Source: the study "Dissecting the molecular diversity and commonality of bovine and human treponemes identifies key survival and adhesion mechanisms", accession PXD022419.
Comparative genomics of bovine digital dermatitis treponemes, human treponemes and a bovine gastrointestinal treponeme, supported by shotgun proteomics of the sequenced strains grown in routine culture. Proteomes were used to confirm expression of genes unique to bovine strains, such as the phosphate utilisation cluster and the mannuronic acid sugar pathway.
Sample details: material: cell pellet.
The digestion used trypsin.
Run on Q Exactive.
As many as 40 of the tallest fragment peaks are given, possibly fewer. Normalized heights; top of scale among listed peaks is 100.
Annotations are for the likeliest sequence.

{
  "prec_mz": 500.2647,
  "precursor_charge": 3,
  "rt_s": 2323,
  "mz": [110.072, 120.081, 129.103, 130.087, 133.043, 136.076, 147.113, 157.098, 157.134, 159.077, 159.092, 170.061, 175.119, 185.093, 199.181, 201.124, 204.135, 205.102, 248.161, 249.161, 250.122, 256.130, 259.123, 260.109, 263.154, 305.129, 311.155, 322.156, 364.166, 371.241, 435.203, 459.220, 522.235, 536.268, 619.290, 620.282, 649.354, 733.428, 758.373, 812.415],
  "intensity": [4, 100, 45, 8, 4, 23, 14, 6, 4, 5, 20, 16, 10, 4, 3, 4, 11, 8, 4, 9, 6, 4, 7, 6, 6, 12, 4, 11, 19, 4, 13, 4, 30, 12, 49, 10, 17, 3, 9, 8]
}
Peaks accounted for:
* 147.113 = y1
* 204.135 = y2
* 364.166 = y3
* 435.203 = y4
* 522.235 = y5
* 619.290 = y6
* 733.428 = b7
* 129.103 = y1-18
* 130.087 = y1-17
* 157.098 = PS-28 internal
* 159.077 = TG internal
* 185.093 = PS internal
* 256.130 = PSA internal
* 120.081 = immonium F
* 133.043 = immonium C(cam)
* 136.076 = immonium Y
Shortlist:
- VKYITGAFPSAC[+57.0215]GK - 99%
Chemical formula: C68H107N17O19S; Theoretical neutral mass: 1497.7650 Da; Intensity explained: 63%; Cleavages seen: 7 of 13; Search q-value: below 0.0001; Source protein: Phosphoenolpyruvate carboxykinase [GTP] (pckG, A0A0B7H049); Location: 255-268; Measured neutral mass: 1497.772 Da; Order not shown by the fragments: V1-A7